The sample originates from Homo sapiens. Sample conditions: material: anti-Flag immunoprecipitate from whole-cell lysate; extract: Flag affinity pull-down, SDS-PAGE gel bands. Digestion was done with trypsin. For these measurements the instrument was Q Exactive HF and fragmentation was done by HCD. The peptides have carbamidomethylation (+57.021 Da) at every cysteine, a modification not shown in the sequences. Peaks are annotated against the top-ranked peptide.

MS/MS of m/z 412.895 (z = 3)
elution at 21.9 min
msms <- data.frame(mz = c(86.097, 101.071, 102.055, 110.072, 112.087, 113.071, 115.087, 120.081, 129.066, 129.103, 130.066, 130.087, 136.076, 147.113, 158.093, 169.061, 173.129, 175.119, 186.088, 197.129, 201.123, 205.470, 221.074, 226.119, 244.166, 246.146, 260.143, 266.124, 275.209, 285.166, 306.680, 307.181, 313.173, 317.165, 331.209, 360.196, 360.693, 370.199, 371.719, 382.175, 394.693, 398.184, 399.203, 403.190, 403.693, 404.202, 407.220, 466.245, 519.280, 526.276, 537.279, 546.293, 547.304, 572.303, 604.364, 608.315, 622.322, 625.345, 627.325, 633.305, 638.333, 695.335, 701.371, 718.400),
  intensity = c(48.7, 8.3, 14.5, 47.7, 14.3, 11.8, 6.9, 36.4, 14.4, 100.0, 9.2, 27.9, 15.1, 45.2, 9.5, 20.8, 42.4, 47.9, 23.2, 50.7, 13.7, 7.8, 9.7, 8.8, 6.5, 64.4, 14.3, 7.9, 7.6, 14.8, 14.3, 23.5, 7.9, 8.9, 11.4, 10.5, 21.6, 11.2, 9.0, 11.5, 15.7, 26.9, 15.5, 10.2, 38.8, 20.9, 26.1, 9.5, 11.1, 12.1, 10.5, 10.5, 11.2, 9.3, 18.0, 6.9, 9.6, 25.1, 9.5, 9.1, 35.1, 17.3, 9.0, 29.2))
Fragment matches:
147.113 y1
244.166 y2
718.400 y6
285.166 b2
519.280 b4
260.143 b4^2
317.165 b5^2
129.103 y1-H2O
130.087 y1-NH3
701.371 y6-NH3
537.279 b9-NH3^2
407.220 p-NH3^3
101.071 imm Q
110.072 imm H
112.087 imm R-NH3
120.081 imm F
Plausible peptides:
- RQPHNGFRPK	0.99
Modifications: none | Calculated monoisotopic mass: 1235.6636 Da | Bond coverage: 5 of 9 | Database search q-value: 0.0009 | Protein match: SPATS2-like protein (SPATS2L, Q9NUQ6) | Protein positions: 473-482 | Taxon: Homo sapiens | Stretches of unproven order: R1-Q2, P3-H4, G6-R8